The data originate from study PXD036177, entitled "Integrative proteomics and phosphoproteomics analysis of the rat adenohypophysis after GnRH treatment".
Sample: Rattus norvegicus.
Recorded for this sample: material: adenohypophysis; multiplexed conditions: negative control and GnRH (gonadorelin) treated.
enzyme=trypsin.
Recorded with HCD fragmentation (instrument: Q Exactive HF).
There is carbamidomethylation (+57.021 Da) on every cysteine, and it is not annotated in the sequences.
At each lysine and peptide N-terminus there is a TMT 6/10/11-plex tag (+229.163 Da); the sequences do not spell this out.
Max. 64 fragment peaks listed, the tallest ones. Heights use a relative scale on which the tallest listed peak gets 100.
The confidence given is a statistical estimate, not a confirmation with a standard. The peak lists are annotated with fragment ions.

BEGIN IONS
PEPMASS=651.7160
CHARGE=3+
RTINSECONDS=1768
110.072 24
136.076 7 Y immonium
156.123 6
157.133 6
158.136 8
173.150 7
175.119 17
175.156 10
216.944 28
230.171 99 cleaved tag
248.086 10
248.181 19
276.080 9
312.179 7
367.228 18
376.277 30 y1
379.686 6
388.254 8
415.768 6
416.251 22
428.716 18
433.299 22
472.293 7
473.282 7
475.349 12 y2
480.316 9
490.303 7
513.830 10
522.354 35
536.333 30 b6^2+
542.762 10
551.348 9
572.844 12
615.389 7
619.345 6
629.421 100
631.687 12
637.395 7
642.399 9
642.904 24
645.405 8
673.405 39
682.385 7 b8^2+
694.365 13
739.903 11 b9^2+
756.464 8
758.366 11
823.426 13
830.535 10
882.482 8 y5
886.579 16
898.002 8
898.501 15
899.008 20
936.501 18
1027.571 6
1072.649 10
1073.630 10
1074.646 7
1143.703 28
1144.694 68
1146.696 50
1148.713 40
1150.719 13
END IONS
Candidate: LKGQADYEDVK (fairly high)
Formula: C79[13C]12H148N17[15N]3O26; Cleavages seen: 4 of 10; Residues whose order the peaks leave open: L1-D6, Y7-E8